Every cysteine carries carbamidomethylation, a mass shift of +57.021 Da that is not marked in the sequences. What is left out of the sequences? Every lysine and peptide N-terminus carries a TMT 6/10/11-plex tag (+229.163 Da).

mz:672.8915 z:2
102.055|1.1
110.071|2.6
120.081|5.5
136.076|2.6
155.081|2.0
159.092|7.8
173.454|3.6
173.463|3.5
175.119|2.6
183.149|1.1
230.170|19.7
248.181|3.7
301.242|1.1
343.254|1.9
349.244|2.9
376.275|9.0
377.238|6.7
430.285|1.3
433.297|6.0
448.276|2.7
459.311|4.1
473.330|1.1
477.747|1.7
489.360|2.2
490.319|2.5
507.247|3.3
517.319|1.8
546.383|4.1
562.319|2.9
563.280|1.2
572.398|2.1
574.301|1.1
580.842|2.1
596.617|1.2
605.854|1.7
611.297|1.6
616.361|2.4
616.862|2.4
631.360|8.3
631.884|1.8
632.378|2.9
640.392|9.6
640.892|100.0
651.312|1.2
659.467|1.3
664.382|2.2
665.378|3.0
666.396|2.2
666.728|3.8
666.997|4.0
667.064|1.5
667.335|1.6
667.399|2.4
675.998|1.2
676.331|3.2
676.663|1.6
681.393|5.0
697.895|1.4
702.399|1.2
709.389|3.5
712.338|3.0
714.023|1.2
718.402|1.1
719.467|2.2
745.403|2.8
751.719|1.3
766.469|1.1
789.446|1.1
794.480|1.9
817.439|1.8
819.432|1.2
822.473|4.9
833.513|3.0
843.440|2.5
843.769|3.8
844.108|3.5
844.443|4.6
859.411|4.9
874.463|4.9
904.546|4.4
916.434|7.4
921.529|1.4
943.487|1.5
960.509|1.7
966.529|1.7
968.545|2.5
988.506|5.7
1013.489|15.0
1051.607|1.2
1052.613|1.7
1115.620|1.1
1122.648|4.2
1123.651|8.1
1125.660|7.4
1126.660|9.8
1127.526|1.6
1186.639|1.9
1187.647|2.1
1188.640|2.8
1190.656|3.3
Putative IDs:
  FANFLM[Oxidation]K: good
Chemical formula: C58[13C]8H103N11[15N]2O14S
Monoisotopic mass: 1343.7677 Da
Intensity explained: 43%
Cleavages seen: 6 of 6
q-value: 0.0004
Source protein: Cilia- and flagella-associated protein 44 (CFAP44, Q96MT7)
Residues: 1481-1487
Organism: Homo sapiens
Order not shown by the fragments: none
Fragment matches:
  120.081 Imm-F
  230.170 tag ion
  349.244 a1
  376.275 y1
  377.238 b1
  448.276 b2
  459.311 y2-CH4SO
  562.319 b3
  572.398 y3-CH4SO
  640.892 prec-CH4SO^2
  664.382 prec-NH3^2
  681.393 a4
  709.389 b4
  719.467 y4-CH4SO
  794.480 a5
  822.473 b5
  833.513 y5-CH4SO
  904.546 y6-CH4SO
  968.545 y6

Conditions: Sample organism: Homo sapiens. Sample details: material: sperm from semen; clinical group: normal. Proteolysis was carried out with trypsin. Which instrument and fragmentation? Orbitrap Fusion and HCD.